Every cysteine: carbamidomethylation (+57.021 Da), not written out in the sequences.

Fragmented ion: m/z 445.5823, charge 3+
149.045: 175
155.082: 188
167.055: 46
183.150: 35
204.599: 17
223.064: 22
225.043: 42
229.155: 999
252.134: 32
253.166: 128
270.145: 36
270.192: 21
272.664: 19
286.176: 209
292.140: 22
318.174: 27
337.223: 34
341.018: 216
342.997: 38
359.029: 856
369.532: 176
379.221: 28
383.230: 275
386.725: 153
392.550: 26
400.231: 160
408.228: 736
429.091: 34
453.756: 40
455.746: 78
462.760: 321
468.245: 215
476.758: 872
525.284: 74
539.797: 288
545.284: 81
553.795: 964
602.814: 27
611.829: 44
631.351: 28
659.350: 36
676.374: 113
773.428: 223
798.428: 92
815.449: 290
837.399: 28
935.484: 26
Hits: {"LRSGGTSRHPGPL": "99%"}
Formula: C56H95N21O17 | Calculated monoisotopic mass: 1333.7215 Da | Precursor mass error: +2.7 ppm | Matched intensity: 62% | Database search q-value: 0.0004 | Neutral mass: 1333.725 Da
Fragment matches: 155.082 = int PG, 229.155 = y2, 252.134 = int PGP, 253.166 = b2-NH3, 270.192 = b2, 286.176 = y3, 292.140 = int HPG, 383.230 = y4, 408.228 = b8^2, 468.245 = b9-NH3^2, 476.758 = b9^2, 525.284 = b10^2, 545.284 = b11-NH3^2, 553.795 = b11^2, 602.814 = y12-NH3^2, 631.351 = a7, 659.350 = b7, 798.428 = b8-NH3, 815.449 = b8, 935.484 = b9-NH3

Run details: Measurement was carried out with no protease digestion. Spectra were acquired on Q Exactive.